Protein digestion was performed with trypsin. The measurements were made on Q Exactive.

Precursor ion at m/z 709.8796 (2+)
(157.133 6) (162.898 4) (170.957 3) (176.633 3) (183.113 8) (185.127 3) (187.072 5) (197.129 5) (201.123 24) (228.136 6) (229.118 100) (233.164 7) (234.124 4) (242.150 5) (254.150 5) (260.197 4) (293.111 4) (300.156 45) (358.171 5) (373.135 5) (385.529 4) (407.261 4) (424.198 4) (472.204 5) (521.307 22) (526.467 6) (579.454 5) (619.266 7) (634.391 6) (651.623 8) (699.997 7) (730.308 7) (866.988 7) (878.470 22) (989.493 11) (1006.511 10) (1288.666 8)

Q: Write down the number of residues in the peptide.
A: It contains 12 residues.

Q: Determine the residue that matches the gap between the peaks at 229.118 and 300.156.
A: A residue mass of 71.037, that of alanine (A), matches the observed gap of 71.038.

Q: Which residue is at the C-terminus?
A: That is lysine (K).

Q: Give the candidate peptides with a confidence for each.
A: IDALQDEINFLK (prob. 99%)

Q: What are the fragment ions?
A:
157.133	internal AL-CO
185.127	internal AL
187.072	internal DA
201.123	a2+
228.136	internal IN
229.118	b2+
242.150	internal LQ
260.197	y2+
300.156	b3+
373.135	internal QDE
407.261	y3+
472.204	internal DEIN
521.307	y4+
634.391	y5+
878.470	y7+
989.493	y8-NH3+
1006.511	y8+

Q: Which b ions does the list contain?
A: b2 and b3.

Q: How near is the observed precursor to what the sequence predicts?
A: That is an error of -0.5 ppm, since the calculated m/z is 709.8799.